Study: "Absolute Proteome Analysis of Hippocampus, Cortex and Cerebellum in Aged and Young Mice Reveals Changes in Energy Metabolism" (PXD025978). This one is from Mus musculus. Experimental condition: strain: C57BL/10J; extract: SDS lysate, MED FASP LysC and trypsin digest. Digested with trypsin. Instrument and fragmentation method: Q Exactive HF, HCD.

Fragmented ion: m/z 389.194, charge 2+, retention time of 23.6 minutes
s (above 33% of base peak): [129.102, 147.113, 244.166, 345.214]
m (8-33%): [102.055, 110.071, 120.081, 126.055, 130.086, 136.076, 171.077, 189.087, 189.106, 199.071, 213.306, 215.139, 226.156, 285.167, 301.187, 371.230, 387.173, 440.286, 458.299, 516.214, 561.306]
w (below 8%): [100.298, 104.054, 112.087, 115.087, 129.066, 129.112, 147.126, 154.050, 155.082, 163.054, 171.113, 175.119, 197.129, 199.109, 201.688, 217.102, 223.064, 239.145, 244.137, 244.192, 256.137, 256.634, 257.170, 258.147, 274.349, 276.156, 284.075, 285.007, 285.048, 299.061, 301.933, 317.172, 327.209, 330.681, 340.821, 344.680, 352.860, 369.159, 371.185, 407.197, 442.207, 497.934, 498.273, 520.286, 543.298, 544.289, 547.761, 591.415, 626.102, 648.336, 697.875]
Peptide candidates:
1) ESCLTPK [confident]
Matched intensity: 58%
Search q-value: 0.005
From protein: Albumin (Alb, P07724)
Protein positions: 199-205
Species: Mus musculus
Peak identities:
244.166 y2
147.113 y1
345.214 y3
129.102 y1-H2O
130.086 y1-NH3
561.306 y5
189.106 CL-CO internal
199.071 b2-H2O
102.055 a1
226.156 y2-H2O
458.299 y4
215.139 LT internal
440.286 y4-H2O
516.214 b5-H2O
189.087 a2
648.336 y6
543.298 y5-H2O
197.129 LT-H2O internal
199.109 TP internal
217.102 CL internal
171.113 TP-CO internal